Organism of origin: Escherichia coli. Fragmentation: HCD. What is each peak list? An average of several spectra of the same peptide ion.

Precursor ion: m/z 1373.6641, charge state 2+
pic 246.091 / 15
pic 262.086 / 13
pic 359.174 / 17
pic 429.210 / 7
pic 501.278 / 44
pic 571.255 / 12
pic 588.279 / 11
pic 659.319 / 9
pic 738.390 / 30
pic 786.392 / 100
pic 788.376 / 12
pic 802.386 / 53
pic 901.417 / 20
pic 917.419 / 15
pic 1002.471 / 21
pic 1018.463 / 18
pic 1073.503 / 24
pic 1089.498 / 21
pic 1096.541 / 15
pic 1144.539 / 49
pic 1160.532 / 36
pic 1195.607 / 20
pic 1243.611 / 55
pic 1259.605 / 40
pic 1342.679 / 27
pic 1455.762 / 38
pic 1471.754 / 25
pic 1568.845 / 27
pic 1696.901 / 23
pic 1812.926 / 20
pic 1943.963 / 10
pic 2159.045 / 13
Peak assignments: 501.278 is y4, 786.392 is y7, 901.417 is y8, 1002.471 is y9, 1073.503 is y10, 1144.539 is y11, 1243.611 is y12, 1342.679 is y13, 1455.762 is y14, 1568.845 is y15, 1696.901 is y17, 571.255 is b6-H2O
Match: N[Deamidated]MITGAAQM[Oxidation]DGAILVVAATDGPMPQTR 0.90
Elemental formula: C114H192N32O40S3
Calculated mass: 2745.3136 Da
Intensity explained: 52%
Order not shown by the fragments: N1-D10, G11-A12, G21-M23, P24-R27